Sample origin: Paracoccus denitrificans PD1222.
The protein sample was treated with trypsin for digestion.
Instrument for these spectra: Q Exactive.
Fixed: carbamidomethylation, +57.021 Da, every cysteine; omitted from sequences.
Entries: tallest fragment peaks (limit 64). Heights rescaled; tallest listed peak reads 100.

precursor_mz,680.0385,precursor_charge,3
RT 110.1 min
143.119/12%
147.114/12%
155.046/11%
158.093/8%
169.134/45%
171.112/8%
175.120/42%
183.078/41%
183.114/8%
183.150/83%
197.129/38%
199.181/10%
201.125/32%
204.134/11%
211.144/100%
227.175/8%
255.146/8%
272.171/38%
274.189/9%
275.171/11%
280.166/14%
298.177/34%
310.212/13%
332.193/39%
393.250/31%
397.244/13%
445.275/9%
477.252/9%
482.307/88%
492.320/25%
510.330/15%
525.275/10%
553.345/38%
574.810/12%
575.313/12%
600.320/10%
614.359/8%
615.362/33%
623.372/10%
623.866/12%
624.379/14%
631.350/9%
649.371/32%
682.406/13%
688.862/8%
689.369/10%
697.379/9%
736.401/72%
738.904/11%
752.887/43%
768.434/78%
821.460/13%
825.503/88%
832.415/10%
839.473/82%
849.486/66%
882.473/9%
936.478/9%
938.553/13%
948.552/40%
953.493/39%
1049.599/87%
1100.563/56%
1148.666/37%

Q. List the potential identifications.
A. GPIGLTDEVAFVASGAAPIPR (high)

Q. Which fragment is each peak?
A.
158.09: y1-17
175.12: y1
255.15: y2-17
272.17: y2
482.31: y4
553.35: y5
624.38: y6
768.43: y8
821.46: y9-18
839.47: y9
953.49: b10
1100.56: b11

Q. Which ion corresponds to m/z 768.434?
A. The annotation at m/z 768.434 is y8, which stands for the last 8 residues (SGAAPIPR), charge 1+.

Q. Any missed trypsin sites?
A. Missed cleavages: none.